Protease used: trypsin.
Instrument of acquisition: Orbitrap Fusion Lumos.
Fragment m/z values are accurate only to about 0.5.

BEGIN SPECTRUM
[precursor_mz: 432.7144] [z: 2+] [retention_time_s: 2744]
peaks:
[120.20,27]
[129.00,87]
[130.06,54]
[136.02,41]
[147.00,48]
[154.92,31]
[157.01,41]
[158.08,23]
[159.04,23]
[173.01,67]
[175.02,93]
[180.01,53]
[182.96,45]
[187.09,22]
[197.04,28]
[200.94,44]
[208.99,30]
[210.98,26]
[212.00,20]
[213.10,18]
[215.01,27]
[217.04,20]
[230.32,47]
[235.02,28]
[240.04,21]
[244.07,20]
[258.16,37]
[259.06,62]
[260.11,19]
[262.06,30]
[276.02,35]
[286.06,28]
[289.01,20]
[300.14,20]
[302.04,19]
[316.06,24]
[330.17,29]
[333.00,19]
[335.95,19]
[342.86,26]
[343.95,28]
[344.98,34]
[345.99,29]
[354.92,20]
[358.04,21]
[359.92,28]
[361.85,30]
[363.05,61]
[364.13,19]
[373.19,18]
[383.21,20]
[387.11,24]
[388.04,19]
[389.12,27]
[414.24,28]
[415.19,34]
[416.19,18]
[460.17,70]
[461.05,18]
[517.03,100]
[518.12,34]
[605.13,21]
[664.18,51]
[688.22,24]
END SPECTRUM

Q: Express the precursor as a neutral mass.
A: A neutral mass of 863.414 Da follows from (m/z − 1.00728) × 2.

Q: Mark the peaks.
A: 157.01 [y(1)-H2O], 173.01 [a(2)], 175.02 [y(1)], 182.96 [b(2)-H2O], 200.94 [b(2)], 259.06 [y(5) 2+], 276.02 [y(2)], 363.05 [y(3)], 364.13 [y(3) iso1], 387.11 [b(4)-H2O], 460.17 [y(4)], 461.05 [y(4) iso1], 517.03 [y(5)], 518.12 [y(5) iso1], 664.18 [y(6)]

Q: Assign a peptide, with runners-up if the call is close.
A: {"EAFGPSTR": "99%"}

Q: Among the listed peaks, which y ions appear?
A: y1, y2, y3, y4, y5 and y6.